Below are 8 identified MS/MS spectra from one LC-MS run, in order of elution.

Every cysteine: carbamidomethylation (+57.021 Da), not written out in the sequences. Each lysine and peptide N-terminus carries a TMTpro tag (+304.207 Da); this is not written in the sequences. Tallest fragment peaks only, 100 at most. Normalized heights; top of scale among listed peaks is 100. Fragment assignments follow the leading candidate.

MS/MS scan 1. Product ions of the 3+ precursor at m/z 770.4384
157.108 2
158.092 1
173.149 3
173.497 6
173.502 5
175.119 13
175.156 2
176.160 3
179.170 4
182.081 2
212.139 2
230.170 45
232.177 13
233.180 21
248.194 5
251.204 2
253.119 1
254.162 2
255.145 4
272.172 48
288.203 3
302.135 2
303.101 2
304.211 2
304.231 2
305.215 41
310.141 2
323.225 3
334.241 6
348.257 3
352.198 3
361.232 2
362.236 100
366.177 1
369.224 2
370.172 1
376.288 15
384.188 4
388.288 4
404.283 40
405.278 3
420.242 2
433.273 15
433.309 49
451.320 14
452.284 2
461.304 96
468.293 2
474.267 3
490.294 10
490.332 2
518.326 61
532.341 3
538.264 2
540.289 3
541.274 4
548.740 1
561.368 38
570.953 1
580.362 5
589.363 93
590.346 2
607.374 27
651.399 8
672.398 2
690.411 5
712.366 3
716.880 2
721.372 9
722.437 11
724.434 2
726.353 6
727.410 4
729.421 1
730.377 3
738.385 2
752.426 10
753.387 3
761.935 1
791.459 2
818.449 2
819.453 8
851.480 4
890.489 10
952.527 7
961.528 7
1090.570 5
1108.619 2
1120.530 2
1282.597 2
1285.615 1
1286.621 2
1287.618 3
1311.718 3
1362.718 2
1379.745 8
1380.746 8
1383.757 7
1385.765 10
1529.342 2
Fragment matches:
- 175.119: y1
- 288.203: y2
- 952.527: y13(2+)
- 690.411: b3
- 819.453: b4
- 890.489: b5
- 961.528: b6
- 1090.570: b7
- 761.935: b8(2+)
- 157.108: y1-H2O
- 158.092: y1-NH3
- 672.398: b3-H2O
- 791.459: a4
ID: TQREAAEKEQELLR (high, 85%)
PTMs: only the fixed ones; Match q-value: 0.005; Neutral mass: 2308.293 Da

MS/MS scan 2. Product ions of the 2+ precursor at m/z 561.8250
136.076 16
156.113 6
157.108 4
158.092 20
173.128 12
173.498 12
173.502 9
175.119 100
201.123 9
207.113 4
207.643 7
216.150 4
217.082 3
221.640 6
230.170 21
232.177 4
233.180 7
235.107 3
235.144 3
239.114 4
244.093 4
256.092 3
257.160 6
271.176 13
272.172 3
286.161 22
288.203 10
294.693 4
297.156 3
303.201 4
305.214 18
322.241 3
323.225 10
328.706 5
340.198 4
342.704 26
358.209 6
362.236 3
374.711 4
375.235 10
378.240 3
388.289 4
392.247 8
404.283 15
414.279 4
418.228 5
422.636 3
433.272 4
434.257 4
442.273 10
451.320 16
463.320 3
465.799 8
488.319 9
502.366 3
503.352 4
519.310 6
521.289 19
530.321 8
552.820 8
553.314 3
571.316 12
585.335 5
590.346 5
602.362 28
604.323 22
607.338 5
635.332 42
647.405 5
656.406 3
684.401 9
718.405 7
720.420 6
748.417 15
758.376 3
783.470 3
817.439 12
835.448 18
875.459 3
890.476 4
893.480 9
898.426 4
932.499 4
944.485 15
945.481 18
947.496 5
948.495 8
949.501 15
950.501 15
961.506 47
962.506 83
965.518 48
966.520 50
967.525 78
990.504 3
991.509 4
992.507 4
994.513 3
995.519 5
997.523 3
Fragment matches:
- 175.119: y1
- 288.203: y2
- 375.235: y3
- 488.319: y4
- 602.362: y5
- 392.247: b1
- 521.289: b2
- 635.332: b3
- 748.417: b4
- 835.448: b5
- 157.108: y1-H2O
- 158.092: y1-NH3
- 271.176: y2-NH3
- 358.209: y3-NH3
- 585.335: y5-NH3
- 817.439: b5-H2O
- 607.338: a3
- 720.420: a4
- 552.820: p-H2O(2+)
- 553.314: p-NH3(2+)
- 305.214: whole tag
ID: SENLSLR (high, 90%)
PTMs: only the fixed ones; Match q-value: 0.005; Source protein: Ras-interacting protein 1 (Rasip1, A0A8L2QHS0); Neutral mass: 1121.635 Da

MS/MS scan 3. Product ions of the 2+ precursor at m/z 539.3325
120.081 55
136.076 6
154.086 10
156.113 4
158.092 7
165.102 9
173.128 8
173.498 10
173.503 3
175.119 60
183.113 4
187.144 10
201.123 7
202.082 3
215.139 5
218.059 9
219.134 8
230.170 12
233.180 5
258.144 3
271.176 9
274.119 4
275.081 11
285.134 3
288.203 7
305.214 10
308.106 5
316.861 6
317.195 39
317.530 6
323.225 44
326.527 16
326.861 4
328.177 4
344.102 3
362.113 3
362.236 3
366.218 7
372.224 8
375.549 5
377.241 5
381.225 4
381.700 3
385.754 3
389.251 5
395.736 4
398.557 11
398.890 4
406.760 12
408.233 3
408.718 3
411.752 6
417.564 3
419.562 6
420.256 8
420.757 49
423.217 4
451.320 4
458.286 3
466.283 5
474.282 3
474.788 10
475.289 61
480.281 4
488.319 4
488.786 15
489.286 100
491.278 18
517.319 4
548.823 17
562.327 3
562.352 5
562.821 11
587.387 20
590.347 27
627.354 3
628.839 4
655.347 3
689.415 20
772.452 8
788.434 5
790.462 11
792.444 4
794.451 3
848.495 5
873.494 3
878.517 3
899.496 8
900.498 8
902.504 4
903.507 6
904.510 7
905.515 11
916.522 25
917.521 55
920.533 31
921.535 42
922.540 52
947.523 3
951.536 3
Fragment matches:
- 175.119: y1
- 288.203: y2
- 389.251: y3
- 488.319: y4
- 587.387: y5
- 362.236: b1
- 491.278: b2
- 590.347: b3
- 689.415: b4
- 790.462: b5
- 158.092: y1-NH3
- 271.176: y2-NH3
- 372.224: y3-NH3
- 772.452: b5-H2O
- 562.352: a3
- 305.214: whole tag
ID: GEVVTIR (high, 85%)
PTMs: only the fixed ones; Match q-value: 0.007; Source protein: GOLD domain-containing protein (Tmed8, A0ABK0M1P8); Neutral mass: 1076.650 Da

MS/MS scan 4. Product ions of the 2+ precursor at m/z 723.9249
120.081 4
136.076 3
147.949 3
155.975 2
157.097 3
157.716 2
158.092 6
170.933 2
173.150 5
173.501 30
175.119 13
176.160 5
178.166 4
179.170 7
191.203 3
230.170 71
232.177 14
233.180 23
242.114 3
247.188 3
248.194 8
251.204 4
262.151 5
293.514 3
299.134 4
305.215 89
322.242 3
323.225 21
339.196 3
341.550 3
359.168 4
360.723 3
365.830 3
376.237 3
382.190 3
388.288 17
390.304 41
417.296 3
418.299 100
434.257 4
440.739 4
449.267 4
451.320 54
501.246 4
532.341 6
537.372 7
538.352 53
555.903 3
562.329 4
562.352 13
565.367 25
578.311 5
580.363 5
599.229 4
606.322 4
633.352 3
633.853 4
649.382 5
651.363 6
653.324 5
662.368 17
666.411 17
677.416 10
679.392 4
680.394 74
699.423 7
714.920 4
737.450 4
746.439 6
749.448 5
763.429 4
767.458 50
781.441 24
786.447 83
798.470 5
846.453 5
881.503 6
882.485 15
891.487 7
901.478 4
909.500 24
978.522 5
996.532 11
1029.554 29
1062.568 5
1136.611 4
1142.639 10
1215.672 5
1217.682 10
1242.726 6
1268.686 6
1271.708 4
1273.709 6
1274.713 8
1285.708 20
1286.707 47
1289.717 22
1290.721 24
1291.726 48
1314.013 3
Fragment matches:
- 451.320: y1
- 538.352: y2
- 666.411: y3
- 767.458: y4
- 882.485: y5
- 1029.554: y6
- 418.299: b1
- 565.367: b2
- 680.394: b3
- 781.441: b4
- 909.500: b5
- 996.532: b6
- 649.382: y3-NH3
- 749.448: y4-H2O
- 763.429: b4-H2O
- 891.487: b5-H2O
- 978.522: b6-H2O
- 390.304: a1
- 537.372: a2
- 881.503: a5
- 714.920: p-H2O(2+)
- 120.081: immonium F
- 305.215: whole tag
ID: LFDTQSK (high, 90%)
PTMs: only the fixed ones; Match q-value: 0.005; Source protein: WD repeat domain phosphoinositide-interacting protein 4 (Wdr45, A6KP86); Neutral mass: 1445.835 Da

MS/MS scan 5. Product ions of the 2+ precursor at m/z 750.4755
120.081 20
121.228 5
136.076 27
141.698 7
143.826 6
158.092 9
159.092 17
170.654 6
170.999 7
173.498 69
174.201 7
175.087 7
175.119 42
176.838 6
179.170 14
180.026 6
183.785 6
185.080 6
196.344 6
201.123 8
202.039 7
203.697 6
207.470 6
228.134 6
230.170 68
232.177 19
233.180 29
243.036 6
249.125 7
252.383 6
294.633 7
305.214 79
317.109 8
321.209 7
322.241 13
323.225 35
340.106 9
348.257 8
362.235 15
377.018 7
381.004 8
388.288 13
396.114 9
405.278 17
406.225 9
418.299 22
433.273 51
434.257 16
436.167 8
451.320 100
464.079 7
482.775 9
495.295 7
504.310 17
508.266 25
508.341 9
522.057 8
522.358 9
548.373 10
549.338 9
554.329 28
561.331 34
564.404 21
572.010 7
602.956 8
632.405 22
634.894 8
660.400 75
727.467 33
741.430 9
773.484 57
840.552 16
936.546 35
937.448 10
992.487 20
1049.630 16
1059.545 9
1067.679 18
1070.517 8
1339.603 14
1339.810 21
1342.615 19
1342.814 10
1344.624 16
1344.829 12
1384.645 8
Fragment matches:
- 451.320: y1
- 564.404: y2
- 727.467: y3
- 840.552: y4
- 1067.679: y7
- 433.273: b1
- 504.310: b2
- 561.331: b3
- 660.400: b4
- 773.484: b5
- 936.546: b6
- 1049.630: b7
- 405.278: a1
- 632.405: a4
- 228.134: internal AGV
- 136.076: immonium Y
- 305.214: whole tag
ID: QAGVIYLK (high, 95%)
PTMs: only the fixed ones; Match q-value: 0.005; Neutral mass: 1498.936 Da

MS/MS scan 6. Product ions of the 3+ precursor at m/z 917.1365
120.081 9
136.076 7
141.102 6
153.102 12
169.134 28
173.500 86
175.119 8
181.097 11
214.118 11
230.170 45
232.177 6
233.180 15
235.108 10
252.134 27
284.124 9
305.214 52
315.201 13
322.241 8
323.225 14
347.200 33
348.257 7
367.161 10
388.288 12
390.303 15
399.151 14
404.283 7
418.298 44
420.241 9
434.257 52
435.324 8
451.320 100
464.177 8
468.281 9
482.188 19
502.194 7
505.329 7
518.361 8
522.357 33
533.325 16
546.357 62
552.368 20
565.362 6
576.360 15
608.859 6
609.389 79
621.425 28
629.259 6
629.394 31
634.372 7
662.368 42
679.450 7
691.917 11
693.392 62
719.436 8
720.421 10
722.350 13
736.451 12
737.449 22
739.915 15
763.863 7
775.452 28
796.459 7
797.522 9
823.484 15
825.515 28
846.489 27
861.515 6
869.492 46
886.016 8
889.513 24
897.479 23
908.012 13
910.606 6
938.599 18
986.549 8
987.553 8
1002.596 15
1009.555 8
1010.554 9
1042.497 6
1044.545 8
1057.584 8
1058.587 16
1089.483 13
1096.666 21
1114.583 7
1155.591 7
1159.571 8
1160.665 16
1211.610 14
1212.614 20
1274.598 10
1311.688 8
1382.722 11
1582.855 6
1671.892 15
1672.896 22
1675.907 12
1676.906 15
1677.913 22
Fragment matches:
- 451.320: y1
- 552.368: y2
- 609.389: y3
- 737.449: y4
- 897.479: y5
- 1044.545: y6
- 1159.571: y7
- 1274.598: y8
- 418.298: b1
- 546.357: b2
- 693.392: b3
- 889.513: b5
- 1002.596: b6
- 719.436: y4-H2O
- 720.421: y4-NH3
- 763.863: y11-NH3(2+)
- 629.394: b3-CH4SO
- 825.515: b5-CH4SO
- 938.599: b6-CH4SO
- 390.303: a1
- 518.361: a2
- 861.515: a5
- 284.124: internal PAD
- 399.151: internal PADD
- 120.081: immonium F
- 305.214: whole tag
ID: LQM(ox)PVLGM(ox)TPADDFCQGTK (very high, 99%)
PTMs: oxidation on M3 and oxidation on M8; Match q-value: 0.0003; Source protein: Dihydropyrimidinase-related protein 4 (Dpysl4, Q62951); Neutral mass: 2748.388 Da
Further peaks fit a co-eluting peptide: EVEIAYSDVAK (2+, m/z 916.52): y2 522.357, b2 533.325, y3 621.425, b3 662.368, y4 736.451, b4 775.452, y5 823.484, b5 846.489, y6 986.549, b6 1009.555, y7 1057.584, b8 1211.610

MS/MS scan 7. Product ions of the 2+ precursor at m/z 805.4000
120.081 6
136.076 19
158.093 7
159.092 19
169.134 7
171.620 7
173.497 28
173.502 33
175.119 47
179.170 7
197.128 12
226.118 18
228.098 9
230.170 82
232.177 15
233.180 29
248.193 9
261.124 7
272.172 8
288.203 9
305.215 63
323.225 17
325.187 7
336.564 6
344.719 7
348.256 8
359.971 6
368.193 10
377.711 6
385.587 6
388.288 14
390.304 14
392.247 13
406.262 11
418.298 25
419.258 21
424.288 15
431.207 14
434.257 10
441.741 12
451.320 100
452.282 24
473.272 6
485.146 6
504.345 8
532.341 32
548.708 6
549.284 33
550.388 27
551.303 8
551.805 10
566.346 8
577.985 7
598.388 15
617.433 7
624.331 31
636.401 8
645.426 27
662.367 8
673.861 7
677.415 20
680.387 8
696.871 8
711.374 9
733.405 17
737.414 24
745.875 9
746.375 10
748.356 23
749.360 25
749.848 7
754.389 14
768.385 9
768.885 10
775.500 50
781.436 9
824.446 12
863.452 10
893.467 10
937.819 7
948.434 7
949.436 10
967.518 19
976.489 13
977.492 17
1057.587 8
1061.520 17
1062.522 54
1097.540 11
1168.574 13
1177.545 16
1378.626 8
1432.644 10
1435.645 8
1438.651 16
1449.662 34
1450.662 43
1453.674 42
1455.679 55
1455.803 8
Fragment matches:
- 175.119: y1
- 288.203: y2
- 748.356: y5
- 948.434: y7
- 1061.520: y8
- 434.257: b1
- 549.284: b2
- 662.367: b3
- 733.405: b4
- 976.489: b6
- 158.093: y1-NH3
- 431.207: y3-NH3
- 406.262: a1
- 159.092: immonium W
- 305.215: whole tag
ID: EDLAENWCLR (high, 90%)
PTMs: only the fixed ones; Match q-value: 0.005; Source protein: Chitobiosyldiphosphodolichol beta-mannosyltransferase (Alg1, D4A5S6); Neutral mass: 1608.785 Da

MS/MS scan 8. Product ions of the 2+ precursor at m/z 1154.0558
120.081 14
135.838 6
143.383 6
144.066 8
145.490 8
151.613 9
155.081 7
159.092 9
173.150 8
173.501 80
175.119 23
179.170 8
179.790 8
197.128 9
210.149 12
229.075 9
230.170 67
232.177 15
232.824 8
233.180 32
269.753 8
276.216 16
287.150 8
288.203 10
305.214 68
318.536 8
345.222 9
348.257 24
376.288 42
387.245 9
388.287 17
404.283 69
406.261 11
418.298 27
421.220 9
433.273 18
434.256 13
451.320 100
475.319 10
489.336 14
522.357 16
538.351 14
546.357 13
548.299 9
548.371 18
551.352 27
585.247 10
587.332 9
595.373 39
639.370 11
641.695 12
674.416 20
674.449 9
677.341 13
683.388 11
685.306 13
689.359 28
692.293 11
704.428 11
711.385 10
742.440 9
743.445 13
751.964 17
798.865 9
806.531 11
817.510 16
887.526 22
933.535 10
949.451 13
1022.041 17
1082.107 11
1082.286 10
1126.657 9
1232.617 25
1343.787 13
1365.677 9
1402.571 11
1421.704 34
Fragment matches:
- 451.320: y1
- 538.351: y2
- 595.373: y3
- 742.440: y4
- 1365.677: y9
- 798.865: y11(2+)
- 404.283: b1
- 551.352: b2
- 711.385: b3
- 376.288: a1
- 683.388: a3
- 120.081: immonium F
- 305.214: whole tag
ID: VFCCAFEESMFGSK (high, 85%)
PTMs: only the fixed ones; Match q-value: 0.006; Source protein: Gamma-aminobutyric acid type B receptor subunit 2 (Gabbr2, O88871); Neutral mass: 2306.097 Da

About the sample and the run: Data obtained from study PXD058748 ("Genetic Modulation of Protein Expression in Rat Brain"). The sample originates from Rattus norvegicus. Recorded for this sample: material: whole brain. Proteolysis was carried out with trypsin. Acquisition details: instrument Orbitrap Fusion, fragmentation HCD.